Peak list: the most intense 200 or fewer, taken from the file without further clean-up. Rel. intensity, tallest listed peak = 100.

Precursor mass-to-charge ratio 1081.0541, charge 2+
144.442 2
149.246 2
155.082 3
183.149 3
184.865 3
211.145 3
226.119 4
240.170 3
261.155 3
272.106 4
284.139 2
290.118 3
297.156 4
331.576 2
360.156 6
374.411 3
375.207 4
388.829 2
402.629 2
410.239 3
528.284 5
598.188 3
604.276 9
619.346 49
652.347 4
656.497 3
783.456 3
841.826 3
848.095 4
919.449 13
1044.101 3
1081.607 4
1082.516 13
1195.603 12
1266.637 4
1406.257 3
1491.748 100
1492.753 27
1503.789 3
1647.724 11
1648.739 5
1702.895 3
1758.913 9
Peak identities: 1491.748 y13+, 619.346 y5+, 1492.753 y13+ M+1, 919.449 y8+, 1195.603 y10+, 1758.913 y16+, 360.156 internal-PFD, 297.156 internal-PQA, 272.106 b3-H2O+, 1266.637 y11+, 652.347 b7-H2O+, 226.119 internal-PQ, 155.082 internal-GP, 183.149 internal-PL-CO, 290.118 b3+, 211.145 internal-PL, 410.239 internal-LPQA
Peptide: MTGLGPLPQALYNGEPFDLK
Match confidence: probable
Mods: none; Chemical formula: C99H153N23O29S; Mass error: +0.5 ppm; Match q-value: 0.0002; Taxon: Mus musculus; Neutral mass: 2160.094 Da; Order not shown by the fragments: M1-G3, G5-L7, P8-Q9, L11-Y12, N13-E15, P16-K20

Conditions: Sample source (organism): Mus musculus. Sample details: material: RNA pull-down eluate from differentiated neuronal cell lysate; extract: desthiobiotinylated RNA affinity purification. The proteins had been digested by trypsin. Spectra were acquired on Q Exactive HF. The software merged each recognised isotope cluster into one peak at charge 1.